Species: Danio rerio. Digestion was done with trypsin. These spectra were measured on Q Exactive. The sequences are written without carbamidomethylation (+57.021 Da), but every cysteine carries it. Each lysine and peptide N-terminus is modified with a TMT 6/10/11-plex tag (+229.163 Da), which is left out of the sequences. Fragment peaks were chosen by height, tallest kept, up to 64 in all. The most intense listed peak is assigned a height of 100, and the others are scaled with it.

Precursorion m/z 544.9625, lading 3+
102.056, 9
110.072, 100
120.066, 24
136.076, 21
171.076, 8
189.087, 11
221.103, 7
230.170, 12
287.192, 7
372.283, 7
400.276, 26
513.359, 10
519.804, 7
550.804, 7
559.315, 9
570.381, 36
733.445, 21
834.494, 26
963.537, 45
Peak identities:
- 110.072: imm. H
- 963.537: b7
- 570.381: b4
- 400.276: b2
- 834.494: b6
- 120.066: y1
- 733.445: b5
- 136.076: imm. Y
- 230.170: tag ion
- 189.087: y2-H2O
- 513.359: b3
- 102.056: y1-H2O
- 372.283: a2
- 287.192: b1
- 550.804: b8++
Proposed peptide: GILGYTEHQVVST
Probability: 99%
Formula: C70[13C]4H118N17[15N]O23
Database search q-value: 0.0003
Protein match: Glyceraldehyde-3-phosphate dehydrogenase (gapdh, Q5XJ10)
Residues: 270-282
Taxon: Danio rerio
Measured neutral mass: 1631.866 Da
Cleavage: one end was not made by the enzyme